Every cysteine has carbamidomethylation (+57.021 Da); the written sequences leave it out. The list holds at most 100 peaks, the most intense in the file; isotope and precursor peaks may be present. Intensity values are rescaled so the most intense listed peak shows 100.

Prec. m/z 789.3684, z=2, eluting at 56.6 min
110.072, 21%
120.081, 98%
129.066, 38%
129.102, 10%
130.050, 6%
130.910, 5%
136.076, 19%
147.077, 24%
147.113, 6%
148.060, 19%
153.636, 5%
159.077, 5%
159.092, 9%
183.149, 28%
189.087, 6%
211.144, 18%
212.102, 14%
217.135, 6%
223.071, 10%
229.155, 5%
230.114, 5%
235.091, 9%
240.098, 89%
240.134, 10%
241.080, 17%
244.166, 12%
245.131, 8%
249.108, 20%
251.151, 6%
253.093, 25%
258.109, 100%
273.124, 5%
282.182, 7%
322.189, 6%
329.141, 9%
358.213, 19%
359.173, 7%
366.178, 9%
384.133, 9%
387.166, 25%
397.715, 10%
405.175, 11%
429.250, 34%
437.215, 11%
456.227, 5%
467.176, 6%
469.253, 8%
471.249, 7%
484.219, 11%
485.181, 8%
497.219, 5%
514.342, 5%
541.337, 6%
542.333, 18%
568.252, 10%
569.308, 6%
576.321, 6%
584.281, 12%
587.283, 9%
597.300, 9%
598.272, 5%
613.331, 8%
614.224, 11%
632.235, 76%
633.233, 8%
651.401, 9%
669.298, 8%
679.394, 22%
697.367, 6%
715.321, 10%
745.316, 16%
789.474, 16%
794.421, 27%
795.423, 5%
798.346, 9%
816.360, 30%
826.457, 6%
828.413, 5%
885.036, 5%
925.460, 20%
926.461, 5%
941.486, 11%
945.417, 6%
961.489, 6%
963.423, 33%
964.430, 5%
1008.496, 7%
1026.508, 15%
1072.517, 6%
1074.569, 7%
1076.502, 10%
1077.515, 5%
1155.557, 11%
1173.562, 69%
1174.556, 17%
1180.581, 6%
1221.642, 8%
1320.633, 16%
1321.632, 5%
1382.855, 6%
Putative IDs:
  EQFPLFAIHDMTE, probability 99%
Mods: none; Calculated monoisotopic mass: 1576.7232 Da; Intensity explained: 66%; Protein match: Protein disulfide-isomerase (PDI1, P17967); Protein positions: 309-321; Precursor neutral mass: 1576.722 Da; Order not fixed by the main ion series: E1-Q2, H9-M11
Fragment matches:
- 148.06: y1
- 249.11: y2
- 632.24: y5
- 745.32: y6
- 816.36: y7
- 963.42: y8
- 1076.50: y9
- 1173.56: y10
- 587.28: y10 2+
- 1320.63: y11
- 258.11: b2
- 405.18: b3
- 130.05: y1-H2O
- 614.22: y5-H2O
- 798.35: y7-H2O
- 945.42: y8-H2O
- 1155.56: y10-H2O
- 240.10: b2-H2O
- 241.08: b2-NH3
- 387.17: b3-H2O
- 484.22: b4-H2O
- 597.30: b5-H2O
- 1180.58: b10-H2O
- 230.11: a2
- 183.15: PL-CO internal
- 211.14: PL internal
- 251.15: IH internal
- 253.09: HD internal
- 322.19: AIH internal
- 358.21: FPL internal
- 366.18: IHD internal
- 384.13: HDM internal
- 429.25: PLFA internal
- 437.22: AIHD internal
- 469.25: FAIH internal
- 485.18: HDMT internal
- 497.22: IHDM internal
- 542.33: PLFAI internal
- 679.39: PLFAIH internal
- 110.07: H immonium
- 120.08: F immonium
- 633.23: y5 isotope
- 964.43: y8 isotope
- 1077.52: y9 isotope
- 1174.56: y10 isotope
- 1321.63: y11 isotope

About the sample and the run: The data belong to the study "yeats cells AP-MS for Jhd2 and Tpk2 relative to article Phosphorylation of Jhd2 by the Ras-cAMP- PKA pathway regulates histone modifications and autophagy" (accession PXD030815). The material is from Saccharomyces cerevisiae. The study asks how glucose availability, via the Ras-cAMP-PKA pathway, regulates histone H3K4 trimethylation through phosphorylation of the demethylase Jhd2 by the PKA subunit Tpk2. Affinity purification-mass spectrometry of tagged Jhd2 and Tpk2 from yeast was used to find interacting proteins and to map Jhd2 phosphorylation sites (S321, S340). Recorded for this sample: material: affinity-purified protein complexes from cell lysate; medium: YPD rich medium; time: grown to OD600 1.0; extract: anti-FLAG or IgG bead affinity purification, on-bead trypsin digest. The protease used was trypsin. The measurements used Q Exactive HF as the mass spectrometer and HCD for fragmentation.